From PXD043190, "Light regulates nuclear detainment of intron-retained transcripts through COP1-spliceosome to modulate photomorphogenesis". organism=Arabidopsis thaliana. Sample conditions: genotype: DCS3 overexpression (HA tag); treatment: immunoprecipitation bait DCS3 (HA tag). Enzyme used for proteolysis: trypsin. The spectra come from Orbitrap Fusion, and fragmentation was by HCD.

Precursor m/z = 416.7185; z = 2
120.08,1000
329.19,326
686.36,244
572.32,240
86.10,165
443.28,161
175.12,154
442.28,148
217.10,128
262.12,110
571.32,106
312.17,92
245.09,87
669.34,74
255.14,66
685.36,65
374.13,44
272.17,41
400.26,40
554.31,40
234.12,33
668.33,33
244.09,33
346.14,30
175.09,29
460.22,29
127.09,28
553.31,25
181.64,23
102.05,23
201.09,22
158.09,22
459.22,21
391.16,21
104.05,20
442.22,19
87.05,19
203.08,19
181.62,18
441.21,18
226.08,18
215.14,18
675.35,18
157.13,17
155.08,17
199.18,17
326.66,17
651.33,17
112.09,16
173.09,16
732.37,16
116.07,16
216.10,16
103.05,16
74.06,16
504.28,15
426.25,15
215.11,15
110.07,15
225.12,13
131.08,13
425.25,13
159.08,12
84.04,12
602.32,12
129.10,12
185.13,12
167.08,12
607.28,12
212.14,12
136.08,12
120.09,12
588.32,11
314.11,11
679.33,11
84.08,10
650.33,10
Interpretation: FNEVAPR
Probability correct: 0.98
Modifications: none; Chemical formula: C37H57N11O11; Matched intensity: 49%; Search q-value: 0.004; Protein: (thale cress) hypothetical protein (AT9943_LOCUS6633, A0A7G2E847); Taxon: Arabidopsis thaliana; Observed mass: 831.422 Da
Peak labels: 120.08 = Imm-F | 175.12 = y_1 | 442.28 = y_4 | 262.12 = b_2 | 571.32 = y_5 | 245.09 = b_2-NH3 | 255.14 = y_2-NH3 | 685.36 = y_6 | 374.13 = b_3-NH3 | 272.17 = y_2 | 234.12 = a_2 | 668.33 = y_6-NH3 | 244.09 = internal-NE | 553.31 = y_5-H2O | 102.05 = Imm-E | 158.09 = y_1-NH3 | 391.16 = b_3 | 87.05 = Imm-N | 226.08 = internal-NE-H2O | 112.09 = Imm-R-NH3 | 216.10 = internal-NE-CO | 425.25 = y_4-NH3 | 84.04 = Imm-E-H2O